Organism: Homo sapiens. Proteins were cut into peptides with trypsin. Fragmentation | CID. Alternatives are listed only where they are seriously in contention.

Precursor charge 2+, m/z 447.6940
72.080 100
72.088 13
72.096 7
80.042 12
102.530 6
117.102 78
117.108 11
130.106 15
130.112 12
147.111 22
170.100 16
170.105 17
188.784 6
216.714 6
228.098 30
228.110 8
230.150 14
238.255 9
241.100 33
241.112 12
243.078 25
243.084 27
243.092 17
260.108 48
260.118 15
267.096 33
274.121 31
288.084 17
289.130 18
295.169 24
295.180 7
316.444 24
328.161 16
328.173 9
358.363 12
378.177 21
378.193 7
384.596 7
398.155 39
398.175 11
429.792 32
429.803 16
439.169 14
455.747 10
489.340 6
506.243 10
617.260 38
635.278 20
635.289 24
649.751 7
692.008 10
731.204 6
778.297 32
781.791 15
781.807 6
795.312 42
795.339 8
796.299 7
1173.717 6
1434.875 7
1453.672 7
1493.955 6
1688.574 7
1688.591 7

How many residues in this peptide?
8 residues.

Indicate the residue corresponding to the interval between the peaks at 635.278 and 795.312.
With a residue mass of 160.031, cysteine (C) with carbamidomethylation matches the gap of 160.034.

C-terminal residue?
K (lysine).

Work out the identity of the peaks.
72.080 (immonium V); 147.111 (y1); 260.108 (b2); 289.130 (y2-H2O); 378.177 (y3); 398.155 (y7++); 506.243 (y5); 617.260 (y6-H2O); 635.278 (y6); 778.297 (y7-NH3); 795.312 (y7)

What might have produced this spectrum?
VC[Carbamidomethyl]EGAAC[Carbamidomethyl]K
How sure: very high

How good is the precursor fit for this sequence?
Calculated m/z: 447.6940; error: -0.1 ppm.

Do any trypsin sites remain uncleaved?
It has none.

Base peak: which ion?
The signal at m/z 72.080 is annotated immonium V: the immonium ion of valine.

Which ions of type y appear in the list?
y1, y3, y5, y6 and y7.